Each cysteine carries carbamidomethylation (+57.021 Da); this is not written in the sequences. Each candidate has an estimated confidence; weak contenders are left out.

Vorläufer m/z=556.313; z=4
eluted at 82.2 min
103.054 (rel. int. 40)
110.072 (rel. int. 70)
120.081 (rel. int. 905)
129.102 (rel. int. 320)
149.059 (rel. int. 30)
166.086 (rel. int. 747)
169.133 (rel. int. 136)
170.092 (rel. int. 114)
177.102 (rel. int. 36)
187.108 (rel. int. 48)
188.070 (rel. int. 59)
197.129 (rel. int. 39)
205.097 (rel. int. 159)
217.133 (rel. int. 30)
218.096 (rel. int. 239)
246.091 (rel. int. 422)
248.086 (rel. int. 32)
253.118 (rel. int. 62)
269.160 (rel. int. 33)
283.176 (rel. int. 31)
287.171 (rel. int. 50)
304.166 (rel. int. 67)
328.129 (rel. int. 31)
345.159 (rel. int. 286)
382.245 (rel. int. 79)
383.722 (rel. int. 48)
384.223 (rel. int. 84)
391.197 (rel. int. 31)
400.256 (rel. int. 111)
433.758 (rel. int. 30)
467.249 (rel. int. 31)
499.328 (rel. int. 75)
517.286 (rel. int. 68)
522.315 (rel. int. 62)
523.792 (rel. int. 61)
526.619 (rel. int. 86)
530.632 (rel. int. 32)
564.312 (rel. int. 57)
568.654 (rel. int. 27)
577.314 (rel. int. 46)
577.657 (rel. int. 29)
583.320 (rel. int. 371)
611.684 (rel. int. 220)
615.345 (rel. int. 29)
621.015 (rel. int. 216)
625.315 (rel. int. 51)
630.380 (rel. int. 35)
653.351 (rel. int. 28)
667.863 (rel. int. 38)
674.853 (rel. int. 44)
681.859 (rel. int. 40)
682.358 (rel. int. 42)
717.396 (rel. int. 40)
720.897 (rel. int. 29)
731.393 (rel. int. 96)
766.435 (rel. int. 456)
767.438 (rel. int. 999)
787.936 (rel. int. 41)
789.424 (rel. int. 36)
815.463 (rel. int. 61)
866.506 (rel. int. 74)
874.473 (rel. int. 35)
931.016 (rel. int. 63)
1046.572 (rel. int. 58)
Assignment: GTKLVGGTTPGKGGQTHLGLPVF, probability 90%
Modifications: none
Calculated mass: 2221.2219 Da
Intensity explained: 39%
Protein's organism: Homo sapiens
Order taken from the database: G1-K3, G6-T9, P10-T16, P21-V22
Explained peaks:
103.054 (rel. int. 40) (?)
110.072 (rel. int. 70) (H immonium)
120.081 (rel. int. 905) (F immonium)
129.102 (rel. int. 320) (?)
149.059 (rel. int. 30) (?)
166.086 (rel. int. 747) (y1)
169.133 (rel. int. 136) (?)
170.092 (rel. int. 114) (?)
177.102 (rel. int. 36) (?)
187.108 (rel. int. 48) (?)
188.070 (rel. int. 59) (?)
197.129 (rel. int. 39) (?)
205.097 (rel. int. 159) (?)
217.133 (rel. int. 30) (?)
218.096 (rel. int. 239) (?)
246.091 (rel. int. 422) (?)
248.086 (rel. int. 32) (?)
253.118 (rel. int. 62) (?)
269.160 (rel. int. 33) (b3-H2O)
283.176 (rel. int. 31) (int PGK)
287.171 (rel. int. 50) (b3)
304.166 (rel. int. 67) (?)
328.129 (rel. int. 31) (?)
345.159 (rel. int. 286) (?)
382.245 (rel. int. 79) (b4-H2O)
383.722 (rel. int. 48) (?)
384.223 (rel. int. 84) (int TPGK)
391.197 (rel. int. 31) (?)
400.256 (rel. int. 111) (b4)
433.758 (rel. int. 30) (?)
467.249 (rel. int. 31) (?)
499.328 (rel. int. 75) (b5)
517.286 (rel. int. 68) (?)
522.315 (rel. int. 62) (?)
523.792 (rel. int. 61) (?)
526.619 (rel. int. 86) (b17³⁺)
530.632 (rel. int. 32) (?)
564.312 (rel. int. 57) (b18³⁺)
568.654 (rel. int. 27) (?)
577.314 (rel. int. 46) (?)
577.657 (rel. int. 29) (?)
583.320 (rel. int. 371) (b19³⁺)
611.684 (rel. int. 220) (?)
615.345 (rel. int. 29) (?)
621.015 (rel. int. 216) (b20³⁺)
625.315 (rel. int. 51) (?)
630.380 (rel. int. 35) (?)
653.351 (rel. int. 28) (?)
667.863 (rel. int. 38) (?)
674.853 (rel. int. 44) (?)
681.859 (rel. int. 40) (?)
682.358 (rel. int. 42) (?)
717.396 (rel. int. 40) (?)
720.897 (rel. int. 29) (b16²⁺)
731.393 (rel. int. 96) (?)
766.435 (rel. int. 456) (?)
767.438 (rel. int. 999) (?)
787.936 (rel. int. 41) (?)
789.424 (rel. int. 36) (b17²⁺)
815.463 (rel. int. 61) (b9)
866.506 (rel. int. 74) (?)
874.473 (rel. int. 35) (b19²⁺)
931.016 (rel. int. 63) (b20²⁺)
1046.572 (rel. int. 58) (?)

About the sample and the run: The biological material was derived from Homo sapiens. Sample details: material: prefrontal cortex, sarkosyl-insoluble filament extract; clinical group: FTLD-TDP type C; extract: sarkosyl-insoluble, chymotrypsin digest; fraction: 3. The proteins were cleaved with chymotrypsin. Fragmentation by HCD; spectra measured on Q Exactive Plus.